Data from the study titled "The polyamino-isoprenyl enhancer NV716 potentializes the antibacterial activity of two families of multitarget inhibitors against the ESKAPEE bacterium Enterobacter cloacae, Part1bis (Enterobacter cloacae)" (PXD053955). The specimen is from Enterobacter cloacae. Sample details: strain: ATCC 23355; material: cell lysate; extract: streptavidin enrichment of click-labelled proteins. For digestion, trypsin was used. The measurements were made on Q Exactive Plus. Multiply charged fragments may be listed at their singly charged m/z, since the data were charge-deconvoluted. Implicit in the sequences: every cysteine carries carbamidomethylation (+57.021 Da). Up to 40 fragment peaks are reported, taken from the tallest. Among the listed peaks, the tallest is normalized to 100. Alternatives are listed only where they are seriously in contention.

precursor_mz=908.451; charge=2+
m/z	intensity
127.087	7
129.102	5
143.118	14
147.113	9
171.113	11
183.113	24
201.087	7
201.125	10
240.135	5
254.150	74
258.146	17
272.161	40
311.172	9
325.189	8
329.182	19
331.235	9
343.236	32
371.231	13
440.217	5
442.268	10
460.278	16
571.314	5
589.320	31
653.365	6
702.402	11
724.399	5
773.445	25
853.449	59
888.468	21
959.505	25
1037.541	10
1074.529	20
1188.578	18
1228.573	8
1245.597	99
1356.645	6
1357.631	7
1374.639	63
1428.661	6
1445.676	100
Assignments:
147.11	y1
331.24	y3
460.28	y4
589.32	y5
702.40	y6
773.45	y7
888.47	y8
959.51	y9
1074.53	y10
1188.58	y11
1245.60	y12
1374.64	y13
1445.68	y14
201.13	b2
272.16	b3
371.23	b4
442.27	b5
571.31	b6
1356.65	b14
129.10	y1-H2O
1228.57	y12-NH3
1357.63	y13-NH3
1428.66	y14-NH3
183.11	b2-H2O
254.15	b3-H2O
343.24	a4
143.12	internal AV-CO
171.11	internal AV
201.09	internal AE
240.14	internal SAV-H2O
258.15	internal SAV
329.18	internal SAVA
Peptide call: LSAVAEGNDADAIEEAIK
Match probability: 0.99
Modifications: none | Chemical formula: C76H126N20O31 | Monoisotopic mass: 1814.8898 Da | Intensity explained: 88% | Bond coverage: 15 of 17 | Source protein: Chaperone protein HscA (hscA, A0ABD0BPP7) | Protein positions: 569-586 | Protein's organism: Enterobacter cloacae